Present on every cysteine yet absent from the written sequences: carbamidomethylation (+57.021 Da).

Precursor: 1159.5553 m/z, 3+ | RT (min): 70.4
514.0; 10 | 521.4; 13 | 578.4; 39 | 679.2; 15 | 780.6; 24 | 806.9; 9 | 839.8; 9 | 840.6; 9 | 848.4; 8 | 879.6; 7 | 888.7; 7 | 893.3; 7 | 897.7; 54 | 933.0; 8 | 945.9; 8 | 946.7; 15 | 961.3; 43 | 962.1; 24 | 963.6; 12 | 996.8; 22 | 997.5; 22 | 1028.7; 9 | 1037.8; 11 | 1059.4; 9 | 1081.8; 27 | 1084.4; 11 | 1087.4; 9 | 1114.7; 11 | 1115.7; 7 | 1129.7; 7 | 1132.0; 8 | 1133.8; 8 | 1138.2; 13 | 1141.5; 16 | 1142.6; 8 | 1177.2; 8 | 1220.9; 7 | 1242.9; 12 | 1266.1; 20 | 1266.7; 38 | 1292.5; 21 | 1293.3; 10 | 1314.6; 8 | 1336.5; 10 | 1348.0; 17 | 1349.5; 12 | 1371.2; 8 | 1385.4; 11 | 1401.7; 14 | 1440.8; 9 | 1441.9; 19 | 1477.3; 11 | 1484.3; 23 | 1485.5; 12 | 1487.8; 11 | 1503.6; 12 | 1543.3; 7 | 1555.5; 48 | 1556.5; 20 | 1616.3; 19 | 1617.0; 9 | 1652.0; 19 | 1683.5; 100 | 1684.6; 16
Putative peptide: DIFYDEYPAAEAVAGANPVMIFQAITTGQM(+15.99)AR - fairly confident
PTMs: oxidation on M30
Elemental formula: C155H234N38O49S2
Calculated mass: 3475.6428 Da
Precursor mass error: +0.4 ppm
Bonds covered: 15 of 31
Order taken from the database: D1-E6, P8-A9, A10-E11, V13-A14, P18-A24, Q29-A31
What each peak is: 521.4: y4, 578.4: y5, 679.2: y6, 780.6: y7, 840.6: y15++, 888.7: y16-H2O++, 893.3: y8, 897.7: y16++, 933.0: y17++, 961.3: y18++, 1037.8: y20-H2O++, 1114.7: b9, 1115.7: b9 iso1, 1266.1: y25++, 1292.5: b24++, 1314.6: b11, 1348.0: y26++, 1349.5: b25++, 1385.4: b12, 1555.5: b14, 1556.5: b14 iso1, 1652.0: b31++, 1683.5: b16, 1684.6: b16 iso1

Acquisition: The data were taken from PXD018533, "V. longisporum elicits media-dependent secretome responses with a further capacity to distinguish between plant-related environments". The sample was taken from Verticillium longisporum. Sample details: strain: Vl43; material: culture supernatant (exoproteome); medium: simulated xylem medium; time: 4 days in test medium after 4 days pre-culture. Proteins were cut into peptides with trypsin. The mass spectrometer used was LTQ Orbitrap Velos, with CID as the fragmentation method. The fragment scans are low resolution (about ±0.5 m/z).